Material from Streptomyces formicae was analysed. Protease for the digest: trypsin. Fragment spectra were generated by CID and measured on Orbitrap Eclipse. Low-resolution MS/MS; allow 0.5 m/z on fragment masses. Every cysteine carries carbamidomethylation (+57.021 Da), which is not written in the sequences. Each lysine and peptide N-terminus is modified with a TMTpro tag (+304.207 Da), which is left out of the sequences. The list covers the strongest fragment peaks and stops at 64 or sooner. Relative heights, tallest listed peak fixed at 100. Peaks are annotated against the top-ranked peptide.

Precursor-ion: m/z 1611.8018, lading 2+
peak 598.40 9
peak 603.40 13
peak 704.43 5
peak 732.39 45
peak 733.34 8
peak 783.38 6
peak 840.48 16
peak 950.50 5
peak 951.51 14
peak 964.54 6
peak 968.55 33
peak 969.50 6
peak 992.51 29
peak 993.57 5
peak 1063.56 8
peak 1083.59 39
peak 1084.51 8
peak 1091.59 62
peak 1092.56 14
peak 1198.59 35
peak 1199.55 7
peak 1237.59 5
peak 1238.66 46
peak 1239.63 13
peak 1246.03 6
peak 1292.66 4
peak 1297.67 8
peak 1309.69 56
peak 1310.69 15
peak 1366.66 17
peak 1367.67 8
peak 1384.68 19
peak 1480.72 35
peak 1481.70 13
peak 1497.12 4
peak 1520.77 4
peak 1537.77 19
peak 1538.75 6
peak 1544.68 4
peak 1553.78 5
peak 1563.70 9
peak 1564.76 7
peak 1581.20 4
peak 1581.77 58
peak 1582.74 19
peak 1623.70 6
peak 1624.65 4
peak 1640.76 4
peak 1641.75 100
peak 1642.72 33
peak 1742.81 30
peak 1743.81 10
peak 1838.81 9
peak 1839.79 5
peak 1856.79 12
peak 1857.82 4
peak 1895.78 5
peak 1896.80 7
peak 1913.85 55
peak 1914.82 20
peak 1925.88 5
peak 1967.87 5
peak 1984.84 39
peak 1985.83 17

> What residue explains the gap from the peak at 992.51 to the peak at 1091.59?
That is a gap of 99.08, so it matches valine (V) (residue mass 99.07).

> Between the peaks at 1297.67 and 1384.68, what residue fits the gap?
The residue mass of serine (S) is 87.03, which matches the gap of 87.01.

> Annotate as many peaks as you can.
{"598.40": "y2 +FK", "783.38": "y4 +GQ", "840.48": "y5 +G", "968.55": "y6 +Q", "1083.59": "y7 +D", "1198.59": "y8 +D", "1297.67": "y9 +V", "1384.68": "y10 +S", "1544.68": "y11 +C", "1641.75": "y12 +P", "1742.81": "y13 +T", "1856.79": "y14 +N", "1913.85": "y15 +G", "1984.84": "y16 +A", "1246.03": "y20^2", "603.40": "b3 +ALN", "732.39": "b4 +E", "992.51": "b6 +PY", "1091.59": "b7 +V", "1238.66": "b8 +F", "1309.69": "b9 +A", "1480.72": "b11 +GN", "1581.77": "b12 +T", "1925.88": "b15 +PCS", "950.50": "y6-18", "951.51": "y6-17", "1623.70": "y12-18", "1895.78": "y15-18", "1896.80": "y15-17", "1967.87": "y16-17", "1292.66": "b9-17", "1563.70": "b12-18", "704.43": "a4", "964.54": "a6", "1063.56": "a7", "1553.78": "a12", "1366.66": "b10 or y10-18", "1838.81": "b14 or y14-18", "733.34": "b4 iso1", "969.50": "y6 iso1", "993.57": "b6 iso1", "1084.51": "y7 iso1", "1092.56": "b7 iso1", "1199.55": "y8 iso1", "1239.63": "b8 iso1", "1310.69": "b9 iso1", "1481.70": "b11 iso1", "1582.74": "b12 iso1", "1642.72": "y12 iso1", "1743.81": "y13 iso1", "1857.82": "y14 iso1", "1914.82": "y15 iso1", "1985.83": "y16 iso1"}

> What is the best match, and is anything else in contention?
ALNEPYVFAGNTPCSVDDQGGQFK
Estimated confidence: 99%